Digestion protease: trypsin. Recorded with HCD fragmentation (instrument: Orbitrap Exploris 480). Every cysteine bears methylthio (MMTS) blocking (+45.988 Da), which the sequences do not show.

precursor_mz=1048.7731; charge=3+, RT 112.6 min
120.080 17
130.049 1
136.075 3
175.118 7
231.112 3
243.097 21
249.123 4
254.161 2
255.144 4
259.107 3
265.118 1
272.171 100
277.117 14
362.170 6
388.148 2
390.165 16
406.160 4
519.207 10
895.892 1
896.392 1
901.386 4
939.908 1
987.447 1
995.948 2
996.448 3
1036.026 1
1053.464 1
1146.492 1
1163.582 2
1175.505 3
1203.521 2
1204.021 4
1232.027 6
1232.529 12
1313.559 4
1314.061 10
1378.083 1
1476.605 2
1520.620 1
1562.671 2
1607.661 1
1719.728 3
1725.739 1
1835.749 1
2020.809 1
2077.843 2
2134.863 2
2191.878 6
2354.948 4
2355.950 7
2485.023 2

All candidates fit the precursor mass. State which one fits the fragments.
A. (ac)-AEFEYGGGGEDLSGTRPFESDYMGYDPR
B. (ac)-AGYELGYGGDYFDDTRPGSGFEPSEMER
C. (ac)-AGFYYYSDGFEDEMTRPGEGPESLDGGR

Option A.

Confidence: 0.99
Peaks accounted for: immonium F (120.080); immonium Y (136.075); y1 (175.118); b2 (243.097); int EF-28 (249.123); y2-18 (254.161); y2-17 (255.144); int EF-18 (259.107); y2 (272.171); int EF (277.117); a3 (362.170); int EFE-18 (388.148); b3 (390.165); int EFE (406.160); b4 (519.207); y15(2+) (895.892); y15(2+) 13C (896.392); y7 (901.386); y17(2+) (995.948); y17(2+) 13C (996.448); y18(2+) (1053.464); y20(2+) (1146.492); y22(2+) (1203.521); y22(2+) 13C (1204.021); y23(2+) (1232.027); y23(2+) 13C (1232.529); y24(2+) (1313.559); y24(2+) 13C (1314.061); y25(2+) (1378.083); y12 (1476.605)